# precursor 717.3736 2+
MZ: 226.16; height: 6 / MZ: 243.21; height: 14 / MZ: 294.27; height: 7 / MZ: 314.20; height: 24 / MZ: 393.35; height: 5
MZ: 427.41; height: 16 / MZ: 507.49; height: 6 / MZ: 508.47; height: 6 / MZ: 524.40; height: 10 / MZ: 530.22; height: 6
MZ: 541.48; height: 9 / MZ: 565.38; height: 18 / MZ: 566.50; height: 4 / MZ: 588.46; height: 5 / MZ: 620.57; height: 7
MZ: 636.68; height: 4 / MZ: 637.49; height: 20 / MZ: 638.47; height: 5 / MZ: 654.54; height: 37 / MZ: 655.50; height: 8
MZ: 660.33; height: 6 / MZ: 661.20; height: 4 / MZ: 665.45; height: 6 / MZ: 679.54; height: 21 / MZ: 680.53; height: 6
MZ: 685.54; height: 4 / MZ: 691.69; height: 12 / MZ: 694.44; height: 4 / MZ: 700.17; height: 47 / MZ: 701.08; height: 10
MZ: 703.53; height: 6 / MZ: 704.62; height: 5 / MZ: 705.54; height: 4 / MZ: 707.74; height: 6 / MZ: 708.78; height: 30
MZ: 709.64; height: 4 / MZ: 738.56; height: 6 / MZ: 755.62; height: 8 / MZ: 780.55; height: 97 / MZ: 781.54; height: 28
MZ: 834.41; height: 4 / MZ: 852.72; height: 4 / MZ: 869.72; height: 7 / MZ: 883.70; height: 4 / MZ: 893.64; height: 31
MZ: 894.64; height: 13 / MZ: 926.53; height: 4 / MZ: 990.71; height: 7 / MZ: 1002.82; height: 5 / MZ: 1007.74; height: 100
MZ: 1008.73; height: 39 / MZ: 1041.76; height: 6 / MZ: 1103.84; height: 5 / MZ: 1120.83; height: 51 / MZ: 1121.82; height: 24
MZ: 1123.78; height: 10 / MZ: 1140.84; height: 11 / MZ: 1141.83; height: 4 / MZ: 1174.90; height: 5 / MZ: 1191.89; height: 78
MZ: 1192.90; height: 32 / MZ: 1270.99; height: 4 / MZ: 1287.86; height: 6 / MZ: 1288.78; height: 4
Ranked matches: {"NQALNITNGDVFK": "99%"}
Modified residues: none; Calculated mass: 1432.7310 Da; Share of listed intensity explained: 84%; Bonds covered: 11 of 12; Protein match: PRISE-like Rossmann-fold domain-containing protein (SELMODRAFT_448626, D8T8Q0); Residues: 246-258; Protein's organism: Selaginella moellendorffii; Measured neutral mass: 1432.733 Da; Stretches of unproven order: N1-Q2
Assigned peaks: 226.16 [b2-NH3] | 243.21 [b2] | 294.27 [y2] | 314.20 [b3] | 393.35 [y3] | 427.41 [b4] | 508.47 [y4] | 524.40 [b5-NH3] | 541.48 [b5] | 565.38 [y5] | 566.50 [y5 13C] | 636.68 [b6-H2O] | 637.49 [b6-NH3] | 638.47 [b6-NH3 13C] | 654.54 [b6] | 655.50 [b6 13C] | 679.54 [y6] | 680.53 [y6 13C] | 708.78 [prec-H2O++] | 738.56 [b7-NH3] | 755.62 [b7] | 780.55 [y7] | 781.54 [y7 13C] | 852.72 [b8-NH3] | 869.72 [b8] | 893.64 [y8] | 894.64 [y8 13C] | 926.53 [b9] | 990.71 [y9-NH3] | 1007.74 [y9] | 1008.73 [y9 13C] | 1041.76 [b10] | 1103.84 [y10-NH3] | 1120.83 [y10] | 1121.82 [y10 13C] | 1123.78 [b11-NH3] | 1140.84 [b11] | 1141.83 [b11 13C] | 1174.90 [y11-NH3] | 1191.89 [y11] | 1192.90 [y11 13C] | 1287.86 [b12] | 1288.78 [b12 13C]

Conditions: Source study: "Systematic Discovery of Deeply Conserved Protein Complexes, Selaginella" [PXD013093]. The sample comes from Selaginella moellendorffii. Proteins were subjected to digestion with trypsin. Which instrument? Orbitrap Fusion Lumos. The fragment scans are low resolution (about ±0.5 m/z).